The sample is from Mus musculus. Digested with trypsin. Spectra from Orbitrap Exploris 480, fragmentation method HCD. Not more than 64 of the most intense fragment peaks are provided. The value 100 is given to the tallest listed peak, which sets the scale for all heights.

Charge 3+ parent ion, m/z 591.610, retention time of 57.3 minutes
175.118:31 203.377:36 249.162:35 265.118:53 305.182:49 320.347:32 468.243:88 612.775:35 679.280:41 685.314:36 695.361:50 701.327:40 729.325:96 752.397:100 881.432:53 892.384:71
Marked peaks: a(2)+ = 249.16, y(3)+ = 305.18, y(4)+ = 468.24, y(6)+ = 695.36, a(6)+ = 701.33, b(6)+ = 729.33, y(7)+ = 752.40, y(8)+ = 881.43, b(7)+ = 892.38
Best hit: YLEHGEYEGNLYGTK, probability 90%
Calculated mass: 1771.8053 Da
Matched intensity: 69%
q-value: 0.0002
Protein match: Protein PALS2 (Pals2, Q9JLB0)
Taxon: Mus musculus
Observed mass: 1771.808 Da
Order taken from the database: Y1-E6, N10-L11, G13-K15